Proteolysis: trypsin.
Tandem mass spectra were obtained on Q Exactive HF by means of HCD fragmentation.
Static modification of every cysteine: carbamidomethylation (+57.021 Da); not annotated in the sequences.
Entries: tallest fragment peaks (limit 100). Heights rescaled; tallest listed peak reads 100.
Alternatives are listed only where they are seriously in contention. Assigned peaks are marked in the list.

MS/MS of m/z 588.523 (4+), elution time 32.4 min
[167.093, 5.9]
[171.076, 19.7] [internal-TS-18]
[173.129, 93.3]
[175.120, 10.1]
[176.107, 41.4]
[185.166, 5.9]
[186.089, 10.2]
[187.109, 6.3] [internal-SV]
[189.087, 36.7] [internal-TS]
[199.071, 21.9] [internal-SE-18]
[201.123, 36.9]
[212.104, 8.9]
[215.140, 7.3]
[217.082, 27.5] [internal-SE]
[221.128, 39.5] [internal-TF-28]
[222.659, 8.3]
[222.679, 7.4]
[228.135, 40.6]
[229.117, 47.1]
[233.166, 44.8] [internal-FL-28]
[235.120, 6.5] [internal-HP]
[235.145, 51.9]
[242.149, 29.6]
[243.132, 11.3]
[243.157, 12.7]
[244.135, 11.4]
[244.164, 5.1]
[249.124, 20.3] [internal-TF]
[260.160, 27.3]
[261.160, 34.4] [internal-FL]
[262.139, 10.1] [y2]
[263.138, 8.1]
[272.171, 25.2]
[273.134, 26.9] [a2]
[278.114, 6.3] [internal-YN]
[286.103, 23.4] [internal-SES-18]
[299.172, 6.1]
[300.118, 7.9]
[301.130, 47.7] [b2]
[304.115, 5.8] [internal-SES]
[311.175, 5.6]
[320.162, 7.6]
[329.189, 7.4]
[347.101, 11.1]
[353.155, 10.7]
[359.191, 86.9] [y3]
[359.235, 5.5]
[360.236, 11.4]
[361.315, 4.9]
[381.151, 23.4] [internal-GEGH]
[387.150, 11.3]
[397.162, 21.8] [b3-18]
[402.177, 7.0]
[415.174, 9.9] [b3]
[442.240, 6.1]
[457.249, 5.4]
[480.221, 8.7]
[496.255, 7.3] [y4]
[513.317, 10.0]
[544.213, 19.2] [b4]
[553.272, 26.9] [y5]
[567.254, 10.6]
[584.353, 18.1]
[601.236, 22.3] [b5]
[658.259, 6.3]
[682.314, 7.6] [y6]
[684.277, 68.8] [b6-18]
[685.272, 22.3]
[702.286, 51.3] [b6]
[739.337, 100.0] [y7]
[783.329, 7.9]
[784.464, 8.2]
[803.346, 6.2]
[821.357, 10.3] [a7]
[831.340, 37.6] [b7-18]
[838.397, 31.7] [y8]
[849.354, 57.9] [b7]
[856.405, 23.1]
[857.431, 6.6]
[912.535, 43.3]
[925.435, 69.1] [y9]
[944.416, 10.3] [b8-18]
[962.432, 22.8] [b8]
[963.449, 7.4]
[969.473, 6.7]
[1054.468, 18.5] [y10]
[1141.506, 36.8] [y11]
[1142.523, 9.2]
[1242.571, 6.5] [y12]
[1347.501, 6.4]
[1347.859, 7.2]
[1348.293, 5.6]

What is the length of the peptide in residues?
Length: 21 residues.

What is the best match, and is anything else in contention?
HYNEGTFLFTSESVGEGHPDK
Confidence in the match: firm, 99%